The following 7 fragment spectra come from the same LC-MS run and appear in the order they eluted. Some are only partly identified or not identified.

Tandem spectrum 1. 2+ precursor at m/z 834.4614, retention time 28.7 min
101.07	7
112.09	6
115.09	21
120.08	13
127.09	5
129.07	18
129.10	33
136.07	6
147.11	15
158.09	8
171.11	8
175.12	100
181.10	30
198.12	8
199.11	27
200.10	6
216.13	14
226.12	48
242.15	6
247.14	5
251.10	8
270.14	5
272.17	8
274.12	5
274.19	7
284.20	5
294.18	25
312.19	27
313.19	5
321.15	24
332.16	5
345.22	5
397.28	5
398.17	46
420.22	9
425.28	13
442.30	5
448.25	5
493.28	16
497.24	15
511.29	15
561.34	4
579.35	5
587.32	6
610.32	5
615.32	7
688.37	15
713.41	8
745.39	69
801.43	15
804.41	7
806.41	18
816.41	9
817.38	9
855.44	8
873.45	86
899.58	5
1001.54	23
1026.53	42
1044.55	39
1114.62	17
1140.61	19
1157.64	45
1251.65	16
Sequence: GAAPTILK(carb)QGTNQAVR
Certainty: 0.90
Close rivals: none found
Formula: C70H122N24O23; Bonds covered: 10 of 15; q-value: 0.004; Precursor neutral mass: 1666.908 Da; Order not fixed by the main ion series: G1-A2, P4-I6, T11-Q13
Peak labels:
101.07	7	a2
112.09	6	imm(R-NH3)
115.09	21	unassigned
120.08	13	unassigned
127.09	5	unassigned
129.07	18	b2
129.10	33	unassigned
136.07	6	unassigned
147.11	15	unassigned
158.09	8	y1-NH3
171.11	8	internal AV
175.12	100	y1
181.10	30	internal PT-H2O
198.12	8	unassigned
199.11	27	internal PT
200.10	6	b3
216.13	14	unassigned
226.12	48	unassigned
242.15	6	unassigned
247.14	5	unassigned
251.10	8	unassigned
270.14	5	internal APT
272.17	8	unassigned
274.12	5	unassigned
274.19	7	y2
284.20	5	unassigned
294.18	25	internal PTI-H2O
312.19	27	internal PTI
313.19	5	unassigned
321.15	24	unassigned
332.16	5	unassigned
345.22	5	y3
397.28	5	unassigned
398.17	46	unassigned
420.22	9	unassigned
425.28	13	internal PTIL
442.30	5	unassigned
448.25	5	unassigned
493.28	16	b6-H2O
497.24	15	unassigned
511.29	15	b6
561.34	4	unassigned
579.35	5	unassigned
587.32	6	unassigned
610.32	5	unassigned
615.32	7	unassigned
688.37	15	y6
713.41	8	unassigned
745.39	69	y7
801.43	15	unassigned
804.41	7	unassigned
806.41	18	unassigned
816.41	9	unassigned
817.38	9	unassigned
855.44	8	y8-H2O
873.45	86	y8
899.58	5	unassigned
1001.54	23	unassigned
1026.53	42	y9-H2O
1044.55	39	y9
1114.62	17	unassigned
1140.61	19	y10-NH3
1157.64	45	y10
1251.65	16	unassigned

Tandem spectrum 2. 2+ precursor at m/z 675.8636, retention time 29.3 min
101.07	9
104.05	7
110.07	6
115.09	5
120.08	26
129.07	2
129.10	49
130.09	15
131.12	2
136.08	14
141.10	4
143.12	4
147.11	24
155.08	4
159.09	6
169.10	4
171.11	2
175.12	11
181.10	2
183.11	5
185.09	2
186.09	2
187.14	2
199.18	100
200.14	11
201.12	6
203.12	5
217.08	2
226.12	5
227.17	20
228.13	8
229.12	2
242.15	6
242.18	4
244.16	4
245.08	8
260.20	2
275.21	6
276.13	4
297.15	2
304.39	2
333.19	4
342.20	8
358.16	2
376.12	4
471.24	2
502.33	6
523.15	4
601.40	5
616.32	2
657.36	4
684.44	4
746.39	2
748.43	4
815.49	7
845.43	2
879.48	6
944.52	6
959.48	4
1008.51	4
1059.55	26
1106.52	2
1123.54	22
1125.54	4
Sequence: LIDEMM(ox)VNLKK selected as M+1
Certainty: 0.95
Close rivals: LIDEM(ox)MVNLKK selected as M+1, probability 0.05
These differ only in where the modification sits.
Formula: C58H104N14O18S2; Bonds covered: 8 of 10; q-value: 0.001; Precursor neutral mass: 1349.713 Da (M+1 peak); Order not fixed by the main ion series: N8-L9
Peak labels for the leading candidate:
101.07	9	unassigned
104.05	7	imm(M)
110.07	6	unassigned
115.09	5	unassigned
120.08	26	unassigned
129.07	2	unassigned
129.10	49	y1-H2O
130.09	15	y1-NH3
131.12	2	unassigned
136.08	14	unassigned
141.10	4	unassigned
143.12	4	unassigned
147.11	24	y1
155.08	4	unassigned
159.09	6	unassigned
169.10	4	unassigned
171.11	2	unassigned
175.12	11	unassigned
181.10	2	unassigned
183.11	5	unassigned
185.09	2	unassigned
186.09	2	unassigned
187.14	2	unassigned
199.18	100	a2
200.14	11	internal NL-CO
201.12	6	internal ID-CO
203.12	5	unassigned
217.08	2	internal DE-CO
226.12	5	unassigned
227.17	20	b2
228.13	8	internal NL
229.12	2	internal ID
242.15	6	unassigned
242.18	4	internal LK
244.16	4	unassigned
245.08	8	internal DE
260.20	2	unassigned
275.21	6	y2
276.13	4	unassigned
297.15	2	unassigned
304.39	2	unassigned
333.19	4	unassigned
342.20	8	b3
358.16	2	internal IDE
376.12	4	internal DEM
471.24	2	b4
502.33	6	y4
523.15	4	internal DEMM(ox)
601.40	5	y5
616.32	2	unassigned
657.36	4	unassigned
684.44	4	y6-CH4SO
746.39	2	unassigned
748.43	4	y6
815.49	7	unassigned
845.43	2	unassigned
879.48	6	y7
944.52	6	y8-CH4SO
959.48	4	unassigned
1008.51	4	y8
1059.55	26	y9-CH4SO
1106.52	2	y9-NH3
1123.54	22	y9
1125.54	4	unassigned

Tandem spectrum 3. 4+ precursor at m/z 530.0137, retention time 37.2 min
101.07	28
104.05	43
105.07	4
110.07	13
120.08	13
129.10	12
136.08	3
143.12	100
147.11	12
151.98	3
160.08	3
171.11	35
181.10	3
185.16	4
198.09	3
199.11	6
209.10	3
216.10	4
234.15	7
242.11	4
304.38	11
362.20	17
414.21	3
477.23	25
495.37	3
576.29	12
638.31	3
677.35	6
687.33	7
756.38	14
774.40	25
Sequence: GLM(ox)TTIHAMTAAQPTVDGASK
Certainty: 0.75
Close rivals: GLMTTIHAMTASQPTVDGASK, probability 0.15
The fragments do not clearly separate these candidates.
Precursor neutral mass: 2116.026 Da
Peak labels for the leading candidate:
101.07	28	imm(Q)
104.05	43	imm(M)
105.07	4	unassigned
110.07	13	imm(H)
120.08	13	unassigned
129.10	12	y1-H2O
136.08	3	unassigned
143.12	100	a2
147.11	12	y1
151.98	3	unassigned
160.08	3	unassigned
171.11	35	b2
181.10	3	internal PT-H2O
185.16	4	unassigned
198.09	3	internal GAS-H2O
199.11	6	internal PT
209.10	3	internal HA
216.10	4	internal GAS
234.15	7	y2
242.11	4	unassigned
304.38	11	unassigned
362.20	17	y4
414.21	3	unassigned
477.23	25	y5
495.37	3	unassigned
576.29	12	y6
638.31	3	unassigned
677.35	6	y7
687.33	7	y20+++
756.38	14	y8-H2O
774.40	25	y8

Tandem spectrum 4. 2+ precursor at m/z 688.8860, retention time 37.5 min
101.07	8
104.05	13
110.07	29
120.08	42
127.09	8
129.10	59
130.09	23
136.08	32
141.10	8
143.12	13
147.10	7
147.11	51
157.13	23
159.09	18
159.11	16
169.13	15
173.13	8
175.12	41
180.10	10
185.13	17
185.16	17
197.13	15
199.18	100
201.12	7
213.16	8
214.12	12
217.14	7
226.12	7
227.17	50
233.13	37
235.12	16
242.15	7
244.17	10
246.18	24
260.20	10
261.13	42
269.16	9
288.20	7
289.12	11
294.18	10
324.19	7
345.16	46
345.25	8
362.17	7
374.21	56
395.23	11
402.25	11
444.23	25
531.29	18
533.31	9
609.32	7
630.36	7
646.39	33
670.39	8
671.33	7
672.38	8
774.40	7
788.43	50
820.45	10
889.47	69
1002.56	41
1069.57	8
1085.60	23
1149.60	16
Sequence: LIM(ox)LTTGVENIR selected as M+1
Certainty: 0.99
Close rivals: none found
Formula: C59H106N16O19S; Bonds covered: 9 of 11; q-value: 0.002; From protein: Aminoacyl-tRNA synthetase class II (D/K/N) domain-containing protein (PCOR1329_LOCUS16613, A0ABN9R0S3); Location: 77-88; Precursor neutral mass: 1375.757 Da (M+1 peak); Order not fixed by the main ion series: T6-G7
Peak labels:
101.07	8	unassigned
104.05	13	imm(M)
110.07	29	unassigned
120.08	42	unassigned
127.09	8	unassigned
129.10	59	unassigned
130.09	23	unassigned
136.08	32	unassigned
141.10	8	unassigned
143.12	13	unassigned
147.10	7	unassigned
147.11	51	unassigned
157.13	23	unassigned
159.09	18	unassigned
159.11	16	unassigned
169.13	15	unassigned
173.13	8	unassigned
175.12	41	y1
180.10	10	unassigned
185.13	17	unassigned
185.16	17	unassigned
197.13	15	unassigned
199.18	100	a2
201.12	7	unassigned
213.16	8	unassigned
214.12	12	unassigned
217.14	7	unassigned
226.12	7	unassigned
227.17	50	b2
233.13	37	unassigned
235.12	16	unassigned
242.15	7	unassigned
244.17	10	unassigned
246.18	24	unassigned
260.20	10	unassigned
261.13	42	unassigned
269.16	9	unassigned
288.20	7	y2
289.12	11	unassigned
294.18	10	unassigned
324.19	7	unassigned
345.16	46	unassigned
345.25	8	unassigned
362.17	7	internal M(ox)LT
374.21	56	b3
395.23	11	unassigned
402.25	11	y3
444.23	25	unassigned
531.29	18	y4
533.31	9	unassigned
609.32	7	unassigned
630.36	7	y5
646.39	33	unassigned
670.39	8	unassigned
671.33	7	unassigned
672.38	8	unassigned
774.40	7	unassigned
788.43	50	y7
820.45	10	unassigned
889.47	69	y8
1002.56	41	y9
1069.57	8	unassigned
1085.60	23	y10-CH4SO
1149.60	16	y10

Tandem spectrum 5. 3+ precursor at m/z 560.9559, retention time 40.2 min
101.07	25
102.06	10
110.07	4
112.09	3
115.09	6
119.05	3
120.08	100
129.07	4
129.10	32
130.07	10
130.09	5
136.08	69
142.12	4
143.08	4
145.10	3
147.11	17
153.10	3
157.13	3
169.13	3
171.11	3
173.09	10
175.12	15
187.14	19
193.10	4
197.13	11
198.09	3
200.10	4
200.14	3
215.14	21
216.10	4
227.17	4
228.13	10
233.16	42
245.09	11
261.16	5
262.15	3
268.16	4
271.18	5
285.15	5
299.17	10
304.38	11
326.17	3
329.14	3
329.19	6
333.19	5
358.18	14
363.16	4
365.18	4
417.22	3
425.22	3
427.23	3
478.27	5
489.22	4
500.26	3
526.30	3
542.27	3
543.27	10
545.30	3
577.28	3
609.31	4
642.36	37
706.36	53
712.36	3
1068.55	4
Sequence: AAGVQVEGYVPMLM(ox)AK selected as M+1
Certainty: 0.99
Close rivals: none found
Formula: C74H122N18O22S2; Bonds covered: 11 of 15; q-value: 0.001; Precursor neutral mass: 1679.846 Da (M+1 peak); Order not fixed by the main ion series: E7-G8, Y9-V10, M14-A15
Peak labels:
101.07	25	imm(Q)
102.06	10	imm(E)
110.07	4	unassigned
112.09	3	unassigned
115.09	6	a2
119.05	3	unassigned
120.08	100	unassigned
129.07	4	unassigned
129.10	32	y1-H2O
130.07	10	unassigned
130.09	5	y1-NH3
136.08	69	imm(Y)
142.12	4	unassigned
143.08	4	b2
145.10	3	unassigned
147.11	17	y1
153.10	3	unassigned
157.13	3	unassigned
169.13	3	unassigned
171.11	3	unassigned
173.09	10	unassigned
175.12	15	unassigned
187.14	19	unassigned
193.10	4	unassigned
197.13	11	unassigned
198.09	3	unassigned
200.10	4	b3
200.14	3	y2-H2O
215.14	21	unassigned
216.10	4	unassigned
227.17	4	unassigned
228.13	10	internal AGV
233.16	42	unassigned
245.09	11	unassigned
261.16	5	unassigned
262.15	3	unassigned
268.16	4	unassigned
271.18	5	a4
285.15	5	internal GVQ
299.17	10	b4
304.38	11	unassigned
326.17	3	unassigned
329.14	3	unassigned
329.19	6	unassigned
333.19	5	unassigned
358.18	14	unassigned
363.16	4	unassigned
365.18	4	y3
417.22	3	unassigned
425.22	3	unassigned
427.23	3	b5
478.27	5	y4
489.22	4	internal PMLM(ox)
500.26	3	unassigned
526.30	3	b6
542.27	3	unassigned
543.27	10	unassigned
545.30	3	unassigned
577.28	3	unassigned
609.31	4	y5
642.36	37	y6-CH4SO
706.36	53	y6
712.36	3	b8
1068.55	4	unassigned

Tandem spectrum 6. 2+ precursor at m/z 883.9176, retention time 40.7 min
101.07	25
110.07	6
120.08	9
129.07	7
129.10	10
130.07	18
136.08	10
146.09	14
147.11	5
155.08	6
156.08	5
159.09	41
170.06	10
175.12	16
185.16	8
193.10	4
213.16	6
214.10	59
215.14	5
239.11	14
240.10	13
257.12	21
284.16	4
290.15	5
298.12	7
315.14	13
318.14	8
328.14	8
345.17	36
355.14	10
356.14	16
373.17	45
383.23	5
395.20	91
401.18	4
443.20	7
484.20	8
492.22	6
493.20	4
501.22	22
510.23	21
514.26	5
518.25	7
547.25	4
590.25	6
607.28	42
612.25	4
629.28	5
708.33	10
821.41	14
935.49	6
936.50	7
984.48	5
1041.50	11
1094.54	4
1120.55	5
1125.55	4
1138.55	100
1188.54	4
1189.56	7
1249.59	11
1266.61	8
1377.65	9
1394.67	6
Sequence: WWQQPGYLTPN(deam)GYR
Certainty: 0.99
Close rivals: none found
Formula: C84H111N21O22; Bonds covered: 11 of 13; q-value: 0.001; From protein: Phospholipase B-like (PCOR1329_LOCUS2468, A0ABN9PJ45); Location: 75-88; Precursor neutral mass: 1765.821 Da; Order not fixed by the main ion series: G12-Y13
Peak labels:
101.07	25	imm(Q)
110.07	6	unassigned
120.08	9	unassigned
129.07	7	unassigned
129.10	10	unassigned
130.07	18	unassigned
136.08	10	imm(Y)
146.09	14	unassigned
147.11	5	unassigned
155.08	6	internal PG
156.08	5	unassigned
159.09	41	imm(W)
170.06	10	unassigned
175.12	16	y1
185.16	8	unassigned
193.10	4	unassigned
213.16	6	unassigned
214.10	59	unassigned
215.14	5	internal LT
239.11	14	unassigned
240.10	13	unassigned
257.12	21	internal QQ
284.16	4	unassigned
290.15	5	unassigned
298.12	7	unassigned
315.14	13	internal WQ
318.14	8	internal PGY
328.14	8	unassigned
345.17	36	a2
355.14	10	unassigned
356.14	16	unassigned
373.17	45	b2
383.23	5	unassigned
395.20	91	y3
401.18	4	unassigned
443.20	7	internal WQQ
484.20	8	b3-NH3
492.22	6	y4-H2O
493.20	4	y4-NH3
501.22	22	b3
510.23	21	y4
514.26	5	unassigned
518.25	7	unassigned
547.25	4	unassigned
590.25	6	y5-NH3
607.28	42	y5
612.25	4	b4-NH3
629.28	5	b4
708.33	10	y6
821.41	14	y7
935.49	6	unassigned
936.50	7	unassigned
984.48	5	y8
1041.50	11	y9
1094.54	4	unassigned
1120.55	5	y10-H2O
1125.55	4	unassigned
1138.55	100	y10
1188.54	4	unassigned
1189.56	7	unassigned
1249.59	11	y11-NH3
1266.61	8	y11
1377.65	9	y12-NH3
1394.67	6	y12

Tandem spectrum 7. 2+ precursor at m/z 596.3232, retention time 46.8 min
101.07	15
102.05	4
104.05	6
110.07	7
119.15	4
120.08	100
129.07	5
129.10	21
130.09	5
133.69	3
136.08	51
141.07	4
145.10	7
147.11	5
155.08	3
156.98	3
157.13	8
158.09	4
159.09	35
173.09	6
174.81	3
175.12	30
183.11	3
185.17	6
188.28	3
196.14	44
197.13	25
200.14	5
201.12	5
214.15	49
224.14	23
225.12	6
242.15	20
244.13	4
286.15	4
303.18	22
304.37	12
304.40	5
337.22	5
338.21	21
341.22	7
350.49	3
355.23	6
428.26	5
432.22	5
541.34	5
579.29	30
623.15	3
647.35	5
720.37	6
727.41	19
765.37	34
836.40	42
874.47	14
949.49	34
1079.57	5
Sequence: QLLAWFEQR selected as M+1
Certainty: 0.99
Close rivals: none found
Formula: C56H83N15O14; Bonds covered: 7 of 8; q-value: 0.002; From protein: RNA cytidine acetyltransferase (PCOR1329_LOCUS4731, A0ABN9PP44); Location: 521-529; Precursor neutral mass: 1190.632 Da (M+1 peak); Order not fixed by the main ion series: Q1-L2
Peak labels:
101.07	15	a1
102.05	4	imm(E)
104.05	6	unassigned
110.07	7	unassigned
119.15	4	unassigned
120.08	100	imm(F)
129.07	5	unassigned
129.10	21	unassigned
130.09	5	unassigned
133.69	3	unassigned
136.08	51	unassigned
141.07	4	unassigned
145.10	7	unassigned
147.11	5	unassigned
155.08	3	unassigned
156.98	3	unassigned
157.13	8	unassigned
158.09	4	y1-NH3
159.09	35	imm(W)
173.09	6	unassigned
174.81	3	unassigned
175.12	30	y1
183.11	3	unassigned
185.17	6	unassigned
188.28	3	unassigned
196.14	44	unassigned
197.13	25	unassigned
200.14	5	unassigned
201.12	5	unassigned
214.15	49	a2
224.14	23	b2-H2O
225.12	6	b2-NH3
242.15	20	b2
244.13	4	unassigned
286.15	4	y2-NH3
303.18	22	y2
304.37	12	unassigned
304.40	5	unassigned
337.22	5	b3-H2O
338.21	21	b3-NH3
341.22	7	unassigned
350.49	3	unassigned
355.23	6	b3
428.26	5	unassigned
432.22	5	y3
541.34	5	unassigned
579.29	30	y4
623.15	3	unassigned
647.35	5	unassigned
720.37	6	unassigned
727.41	19	unassigned
765.37	34	y5
836.40	42	y6
874.47	14	unassigned
949.49	34	y7
1079.57	5	unassigned

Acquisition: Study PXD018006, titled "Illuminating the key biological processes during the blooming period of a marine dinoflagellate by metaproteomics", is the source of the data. Species: Prorocentrum donghaiense. Sample conditions: material: cells (field phytoplankton); setting: coastal sea, dinoflagellate bloom area; extract: tryptic peptides, high-pH reversed-phase fraction. For digestion, trypsin was used. These are HCD spectra acquired on Q Exactive HF.